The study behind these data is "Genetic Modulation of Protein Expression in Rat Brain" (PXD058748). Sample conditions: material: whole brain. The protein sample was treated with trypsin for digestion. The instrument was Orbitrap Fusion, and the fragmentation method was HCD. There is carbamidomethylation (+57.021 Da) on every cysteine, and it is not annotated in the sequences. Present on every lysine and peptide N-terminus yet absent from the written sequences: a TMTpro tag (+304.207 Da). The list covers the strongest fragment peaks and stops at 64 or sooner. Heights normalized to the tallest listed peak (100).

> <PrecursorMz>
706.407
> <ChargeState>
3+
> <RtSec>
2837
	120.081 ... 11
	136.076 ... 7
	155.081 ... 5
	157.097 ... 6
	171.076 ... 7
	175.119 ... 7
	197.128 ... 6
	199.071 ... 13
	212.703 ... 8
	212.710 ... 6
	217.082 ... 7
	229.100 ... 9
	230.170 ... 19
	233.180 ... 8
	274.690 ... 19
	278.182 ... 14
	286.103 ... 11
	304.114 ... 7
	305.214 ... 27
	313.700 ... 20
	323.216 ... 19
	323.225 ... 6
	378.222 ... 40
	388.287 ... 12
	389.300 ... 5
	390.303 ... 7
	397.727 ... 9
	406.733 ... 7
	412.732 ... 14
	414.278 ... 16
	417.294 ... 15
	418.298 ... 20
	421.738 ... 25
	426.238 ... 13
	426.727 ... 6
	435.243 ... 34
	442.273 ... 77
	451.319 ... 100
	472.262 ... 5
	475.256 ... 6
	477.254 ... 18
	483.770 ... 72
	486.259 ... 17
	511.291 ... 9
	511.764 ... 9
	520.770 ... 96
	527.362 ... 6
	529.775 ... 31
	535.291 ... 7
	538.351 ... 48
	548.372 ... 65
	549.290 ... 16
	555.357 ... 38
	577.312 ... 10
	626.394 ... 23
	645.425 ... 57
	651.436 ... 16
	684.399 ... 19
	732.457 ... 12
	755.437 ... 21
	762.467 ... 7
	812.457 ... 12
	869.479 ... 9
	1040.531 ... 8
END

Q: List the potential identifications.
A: HLAESESLLTSPPK
How sure: confident
Alternative assignments: -

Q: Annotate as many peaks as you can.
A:
| m/z | ion |
|---|---|
| 451.319 | y1 |
| 548.372 | y2 |
| 274.690 | y2²⁺ |
| 645.425 | y3 |
| 323.216 | y3²⁺ |
| 732.457 | y4 |
| 442.273 | b1 |
| 555.357 | b2 |
| 278.182 | b2²⁺ |
| 626.394 | b3 |
| 313.700 | b3²⁺ |
| 755.437 | b4 |
| 378.222 | b4²⁺ |
| 421.738 | b5²⁺ |
| 486.259 | b6²⁺ |
| 529.775 | b7²⁺ |
| 412.732 | b5-H2O²⁺ |
| 477.254 | b6-H2O²⁺ |
| 1040.531 | b7-H2O |
| 520.770 | b7-H2O²⁺ |
| 577.312 | b8-H2O²⁺ |
| 414.278 | a1 |
| 527.362 | a2 |
| 199.071 | internal ES-H2O |
| 217.082 | internal ES |
| 286.103 | internal SES-H2O |
| 304.114 | internal SES |
| 305.214 | whole tag |

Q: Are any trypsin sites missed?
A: Count: 0.

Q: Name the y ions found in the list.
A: y1, y2, y3 and y4.

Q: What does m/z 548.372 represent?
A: What appears at m/z 548.372 is y2, namely the last 2 residues (PK), charge 1+.

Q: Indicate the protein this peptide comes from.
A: E3 ubiquitin-protein ligase TRIP12 (Trip12, F1LP64), residues 965 to 978.